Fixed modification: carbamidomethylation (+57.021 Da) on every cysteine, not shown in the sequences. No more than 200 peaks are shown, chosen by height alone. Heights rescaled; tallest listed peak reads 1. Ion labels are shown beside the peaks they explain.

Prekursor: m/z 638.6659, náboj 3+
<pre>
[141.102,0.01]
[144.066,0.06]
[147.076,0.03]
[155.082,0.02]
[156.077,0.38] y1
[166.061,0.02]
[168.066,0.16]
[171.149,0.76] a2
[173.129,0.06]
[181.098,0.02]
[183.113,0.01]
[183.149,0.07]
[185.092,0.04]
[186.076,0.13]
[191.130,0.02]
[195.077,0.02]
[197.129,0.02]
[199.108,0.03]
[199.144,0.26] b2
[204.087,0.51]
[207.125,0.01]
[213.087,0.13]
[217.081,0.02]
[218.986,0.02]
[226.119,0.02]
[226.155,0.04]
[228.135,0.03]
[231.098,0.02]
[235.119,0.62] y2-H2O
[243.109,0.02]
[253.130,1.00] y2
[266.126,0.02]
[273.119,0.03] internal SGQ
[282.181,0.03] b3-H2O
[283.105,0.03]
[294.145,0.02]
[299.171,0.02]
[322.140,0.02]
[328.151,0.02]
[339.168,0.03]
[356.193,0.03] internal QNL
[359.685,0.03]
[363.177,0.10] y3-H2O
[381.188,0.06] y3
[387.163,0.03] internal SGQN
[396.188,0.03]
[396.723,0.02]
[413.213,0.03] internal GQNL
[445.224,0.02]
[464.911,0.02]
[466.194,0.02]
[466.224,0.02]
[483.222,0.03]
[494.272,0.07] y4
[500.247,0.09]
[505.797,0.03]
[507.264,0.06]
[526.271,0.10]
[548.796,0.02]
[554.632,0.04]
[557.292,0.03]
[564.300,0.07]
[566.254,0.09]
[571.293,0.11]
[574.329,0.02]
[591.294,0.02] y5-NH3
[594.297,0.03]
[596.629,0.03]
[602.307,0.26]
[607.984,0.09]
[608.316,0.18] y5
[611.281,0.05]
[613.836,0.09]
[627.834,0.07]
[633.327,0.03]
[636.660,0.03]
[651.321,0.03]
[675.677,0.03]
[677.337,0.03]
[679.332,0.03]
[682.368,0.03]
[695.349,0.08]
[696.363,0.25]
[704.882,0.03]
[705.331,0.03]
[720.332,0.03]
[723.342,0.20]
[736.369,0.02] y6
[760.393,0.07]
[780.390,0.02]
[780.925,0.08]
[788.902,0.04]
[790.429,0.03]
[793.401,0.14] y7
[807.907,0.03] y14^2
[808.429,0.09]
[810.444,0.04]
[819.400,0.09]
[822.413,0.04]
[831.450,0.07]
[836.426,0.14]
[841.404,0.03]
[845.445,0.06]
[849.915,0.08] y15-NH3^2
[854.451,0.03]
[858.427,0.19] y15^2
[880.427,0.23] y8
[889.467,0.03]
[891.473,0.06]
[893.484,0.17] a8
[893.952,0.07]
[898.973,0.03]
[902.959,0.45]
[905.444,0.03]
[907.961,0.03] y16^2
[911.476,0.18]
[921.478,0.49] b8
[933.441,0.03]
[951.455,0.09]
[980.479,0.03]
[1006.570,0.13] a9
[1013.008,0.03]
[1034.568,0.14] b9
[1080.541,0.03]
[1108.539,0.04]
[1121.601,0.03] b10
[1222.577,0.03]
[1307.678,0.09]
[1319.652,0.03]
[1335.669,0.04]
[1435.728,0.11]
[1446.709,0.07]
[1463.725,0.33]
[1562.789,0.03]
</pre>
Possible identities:
1. VVTYRSSQISGQNLQPH, confident
Modifications: none; Monoisotopic mass: 1912.9755 Da; Precursor mass error: +0.2 ppm; Share of listed intensity explained: 44%; Bond coverage: 12 of 16; Protein: C-type lectin domain family 4 member E (Clec4e, Q9R0Q8); Protein positions: 44-60; Measured neutral mass: 1912.976 Da

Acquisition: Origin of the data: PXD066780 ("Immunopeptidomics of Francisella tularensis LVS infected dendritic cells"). The samples were not digested with a protease. MS instrument: Q Exactive.